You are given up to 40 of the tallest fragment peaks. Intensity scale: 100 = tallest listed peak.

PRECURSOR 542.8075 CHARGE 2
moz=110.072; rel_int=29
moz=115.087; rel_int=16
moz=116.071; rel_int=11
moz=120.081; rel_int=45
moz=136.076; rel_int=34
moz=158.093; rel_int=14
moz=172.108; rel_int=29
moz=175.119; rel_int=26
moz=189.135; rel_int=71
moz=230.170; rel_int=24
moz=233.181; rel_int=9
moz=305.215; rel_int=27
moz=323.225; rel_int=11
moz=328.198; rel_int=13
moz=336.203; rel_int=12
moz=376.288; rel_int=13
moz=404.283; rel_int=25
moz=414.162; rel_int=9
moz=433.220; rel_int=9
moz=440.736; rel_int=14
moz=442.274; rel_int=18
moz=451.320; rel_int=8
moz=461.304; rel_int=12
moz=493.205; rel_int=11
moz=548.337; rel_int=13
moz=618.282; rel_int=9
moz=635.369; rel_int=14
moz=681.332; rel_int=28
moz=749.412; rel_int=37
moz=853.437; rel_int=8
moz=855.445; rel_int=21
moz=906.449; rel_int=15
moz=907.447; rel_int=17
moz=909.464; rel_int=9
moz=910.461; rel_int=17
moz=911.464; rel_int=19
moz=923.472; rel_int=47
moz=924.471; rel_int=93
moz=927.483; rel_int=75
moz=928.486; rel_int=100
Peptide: (tmtpro)-VGSSNFR(me)
Conf.: 90%
Lower-ranked matches: n/a
Modified residues: a TMTpro tag on the N-terminus and methylation on R7
Monoisotopic mass: 1083.5997 Da
Precursor error: +0.6 ppm
Bonds covered: 6 of 6
Protein match: Keratin, type II cytoskeletal 8 (KRT8, P05787)
Protein positions: 41-47
Fragment matches:
mz,ion
189.135,y1
120.081,imm(F)
749.412,b5
172.108,y1-NH3
681.332,y6
305.215,whole tag
404.283,b1
635.369,b4
548.337,b3
376.288,a1
336.203,y2
461.304,b2
433.220,y3-NH3

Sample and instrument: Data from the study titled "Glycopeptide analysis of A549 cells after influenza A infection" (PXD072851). Sample conditions: organism: Homo sapiens; influenza A virus; strain: A549; material: cells; fraction: F14. The proteins had been digested by trypsin. For these spectra the fragmentation method was HCD.